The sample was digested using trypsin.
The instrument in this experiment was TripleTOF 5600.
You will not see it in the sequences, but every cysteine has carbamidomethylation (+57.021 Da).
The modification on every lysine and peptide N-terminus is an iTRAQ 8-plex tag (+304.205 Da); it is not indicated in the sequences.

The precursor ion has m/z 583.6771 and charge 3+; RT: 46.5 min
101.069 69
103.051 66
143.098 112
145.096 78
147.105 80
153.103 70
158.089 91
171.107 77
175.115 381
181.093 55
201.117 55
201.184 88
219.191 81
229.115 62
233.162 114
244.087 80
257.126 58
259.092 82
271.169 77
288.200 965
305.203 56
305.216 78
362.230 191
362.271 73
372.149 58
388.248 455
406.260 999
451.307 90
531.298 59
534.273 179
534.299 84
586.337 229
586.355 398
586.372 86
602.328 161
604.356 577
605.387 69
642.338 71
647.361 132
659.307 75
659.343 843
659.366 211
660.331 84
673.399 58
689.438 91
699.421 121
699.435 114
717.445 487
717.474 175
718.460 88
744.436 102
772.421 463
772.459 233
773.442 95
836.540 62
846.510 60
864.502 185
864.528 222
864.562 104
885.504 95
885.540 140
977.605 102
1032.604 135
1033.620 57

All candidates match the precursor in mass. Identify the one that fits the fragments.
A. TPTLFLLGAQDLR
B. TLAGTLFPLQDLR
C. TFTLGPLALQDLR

Candidate A, TPTLFLLGAQDLR. Series b and y, matched ions: 12 for A, 3 for B and 3 for C.

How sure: very strong
Fragment matches: 101.069 is immonium Q, 257.126 is int. GAQ, 288.200 is y2, 372.149 is int. GAQD, 406.260 is b1, 531.298 is y4, 586.355 is b3-H2O, 602.328 is y5, 604.356 is b3, 659.343 is y6, 699.435 is b4-H2O, 717.445 is b4, 772.421 is y7, 846.510 is b5-H2O, 864.502 is b5, 885.504 is y8, 977.605 is b6, 1032.604 is y9